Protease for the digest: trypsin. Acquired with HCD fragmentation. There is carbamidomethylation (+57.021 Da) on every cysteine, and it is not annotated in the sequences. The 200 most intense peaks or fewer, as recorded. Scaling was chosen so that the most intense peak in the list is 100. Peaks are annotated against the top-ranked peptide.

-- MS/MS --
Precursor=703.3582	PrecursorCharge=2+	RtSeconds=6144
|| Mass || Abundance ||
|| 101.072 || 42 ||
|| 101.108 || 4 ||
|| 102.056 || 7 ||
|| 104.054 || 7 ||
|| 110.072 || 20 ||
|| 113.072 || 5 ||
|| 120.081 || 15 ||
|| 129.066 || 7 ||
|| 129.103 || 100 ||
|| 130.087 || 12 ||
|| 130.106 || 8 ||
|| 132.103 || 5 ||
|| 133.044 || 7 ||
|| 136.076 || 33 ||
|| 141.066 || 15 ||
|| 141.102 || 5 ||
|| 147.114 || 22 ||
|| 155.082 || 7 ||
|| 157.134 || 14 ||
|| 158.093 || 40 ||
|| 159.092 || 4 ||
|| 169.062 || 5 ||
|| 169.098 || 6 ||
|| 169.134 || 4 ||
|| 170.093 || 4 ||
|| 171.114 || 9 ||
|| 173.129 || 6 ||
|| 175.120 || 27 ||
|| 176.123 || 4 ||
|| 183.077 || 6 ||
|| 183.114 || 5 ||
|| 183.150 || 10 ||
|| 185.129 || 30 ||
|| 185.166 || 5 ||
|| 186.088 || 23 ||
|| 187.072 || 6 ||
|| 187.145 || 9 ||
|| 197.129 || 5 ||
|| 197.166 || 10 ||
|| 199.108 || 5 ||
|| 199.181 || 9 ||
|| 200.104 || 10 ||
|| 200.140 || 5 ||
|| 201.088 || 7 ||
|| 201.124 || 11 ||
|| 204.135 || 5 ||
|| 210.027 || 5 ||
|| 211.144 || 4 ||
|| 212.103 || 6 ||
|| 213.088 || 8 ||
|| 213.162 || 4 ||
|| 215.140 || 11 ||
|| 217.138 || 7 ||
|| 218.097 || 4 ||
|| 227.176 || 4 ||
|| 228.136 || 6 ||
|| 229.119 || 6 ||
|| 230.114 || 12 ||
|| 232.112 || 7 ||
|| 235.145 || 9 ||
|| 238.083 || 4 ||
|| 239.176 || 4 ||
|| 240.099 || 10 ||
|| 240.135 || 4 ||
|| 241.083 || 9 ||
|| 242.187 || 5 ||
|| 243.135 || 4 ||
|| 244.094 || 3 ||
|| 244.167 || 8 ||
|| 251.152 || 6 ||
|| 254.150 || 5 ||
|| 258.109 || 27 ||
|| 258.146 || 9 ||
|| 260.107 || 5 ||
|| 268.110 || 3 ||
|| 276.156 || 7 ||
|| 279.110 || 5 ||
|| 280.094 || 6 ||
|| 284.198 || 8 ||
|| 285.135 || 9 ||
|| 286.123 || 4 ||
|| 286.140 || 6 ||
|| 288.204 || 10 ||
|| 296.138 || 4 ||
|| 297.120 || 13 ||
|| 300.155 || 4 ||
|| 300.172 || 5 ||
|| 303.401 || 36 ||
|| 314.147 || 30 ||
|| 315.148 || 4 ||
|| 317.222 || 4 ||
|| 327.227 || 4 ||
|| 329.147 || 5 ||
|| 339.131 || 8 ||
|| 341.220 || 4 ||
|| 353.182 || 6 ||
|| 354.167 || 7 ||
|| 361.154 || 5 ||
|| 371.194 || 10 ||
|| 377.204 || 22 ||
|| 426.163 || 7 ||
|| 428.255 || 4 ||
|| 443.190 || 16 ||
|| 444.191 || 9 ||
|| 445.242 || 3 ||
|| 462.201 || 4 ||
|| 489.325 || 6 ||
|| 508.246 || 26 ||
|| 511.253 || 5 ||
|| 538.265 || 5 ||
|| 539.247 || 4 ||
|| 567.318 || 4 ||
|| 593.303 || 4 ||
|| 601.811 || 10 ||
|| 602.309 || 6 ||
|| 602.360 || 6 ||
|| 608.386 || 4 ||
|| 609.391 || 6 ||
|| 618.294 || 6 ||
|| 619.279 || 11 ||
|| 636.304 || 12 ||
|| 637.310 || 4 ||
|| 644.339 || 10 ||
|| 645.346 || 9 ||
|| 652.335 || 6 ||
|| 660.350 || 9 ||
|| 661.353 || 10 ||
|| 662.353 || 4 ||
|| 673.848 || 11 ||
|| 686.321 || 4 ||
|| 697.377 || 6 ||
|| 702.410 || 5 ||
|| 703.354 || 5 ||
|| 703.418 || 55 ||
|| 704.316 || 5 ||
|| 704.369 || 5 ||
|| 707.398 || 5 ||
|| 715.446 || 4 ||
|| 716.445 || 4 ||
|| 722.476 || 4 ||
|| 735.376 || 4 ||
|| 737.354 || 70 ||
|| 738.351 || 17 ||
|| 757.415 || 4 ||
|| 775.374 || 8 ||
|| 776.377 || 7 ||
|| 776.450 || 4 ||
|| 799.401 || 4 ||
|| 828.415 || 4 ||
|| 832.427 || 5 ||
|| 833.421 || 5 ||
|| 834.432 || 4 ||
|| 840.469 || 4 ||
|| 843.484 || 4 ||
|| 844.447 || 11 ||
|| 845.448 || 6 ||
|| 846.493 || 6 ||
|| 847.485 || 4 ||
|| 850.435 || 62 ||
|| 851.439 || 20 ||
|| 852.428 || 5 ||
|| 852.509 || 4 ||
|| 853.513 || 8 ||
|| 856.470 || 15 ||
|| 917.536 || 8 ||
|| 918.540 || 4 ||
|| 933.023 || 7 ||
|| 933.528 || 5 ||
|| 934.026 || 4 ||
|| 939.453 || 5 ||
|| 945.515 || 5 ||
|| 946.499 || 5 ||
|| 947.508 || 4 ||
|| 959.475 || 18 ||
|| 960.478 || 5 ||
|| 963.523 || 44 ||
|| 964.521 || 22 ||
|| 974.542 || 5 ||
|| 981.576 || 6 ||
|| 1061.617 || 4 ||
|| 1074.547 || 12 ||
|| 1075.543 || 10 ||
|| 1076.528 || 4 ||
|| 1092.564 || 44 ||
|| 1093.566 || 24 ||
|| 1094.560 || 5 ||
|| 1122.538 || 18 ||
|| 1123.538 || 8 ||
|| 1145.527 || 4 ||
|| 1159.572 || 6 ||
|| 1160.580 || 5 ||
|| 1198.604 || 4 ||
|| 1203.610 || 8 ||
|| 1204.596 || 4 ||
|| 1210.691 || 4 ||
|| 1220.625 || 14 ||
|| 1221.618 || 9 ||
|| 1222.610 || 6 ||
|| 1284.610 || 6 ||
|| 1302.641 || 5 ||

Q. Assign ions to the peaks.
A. y1 +K 147.114 | y2 +E 276.156 | y3 +T 377.204 | y4 +M 508.246 | y5 +Q 636.304 | y6 +T 737.354 | y7 +L 850.435 | y8 +L 963.523 | y9 +E 1092.564 | y10 +Q 1220.625 | b2 +NA 186.088 | b3 +Q 314.147 | b4 +E 443.190 | y1-H2O 129.103 | y1-NH3 130.087 | y2-H2O 258.146 | y5-H2O 618.294 | y5-NH3 619.279 | y7-H2O 832.427 | y8-H2O 945.515 | y8-NH3 946.499 | y9-H2O 1074.547 | y10-H2O²⁺ 601.811 | b2-NH3 169.062 | b3-H2O 296.138 | b3-NH3 297.120 | b4-NH3 426.163 | b5-H2O 538.265 | b5-NH3 539.247 | b6-NH3 652.335 | a2 158.093 | precursor²⁺ 703.354 | int AQE 329.147 | int QEL-H2O 353.182 | int TQM 361.154 | int QEL 371.194 | int TQMT 462.201 | imm. Q 101.072 | imm. K 101.108 | imm. E 102.056 | imm. M 104.054 | y1-H2O+i 130.106 | b3+i 315.148 | b4+i 444.191 | y10-H2O²⁺+i 602.309 | y5+i 637.310 | y6+i 738.351 | y7+i 851.439 | y8-NH3+i 947.508 | y8+i 964.521 | y9-H2O+i 1075.543 | y9+i 1093.566 | y9+2i 1094.560 | y10+i 1221.618

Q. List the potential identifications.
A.
1. NAQELLTQMTEK [0.99]

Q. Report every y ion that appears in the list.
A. y1, y2, y3, y4, y5, y6, y7, y8, y9 and y10.

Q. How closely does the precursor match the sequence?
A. From the calculated m/z, 703.3532, an error of +7.1 ppm follows.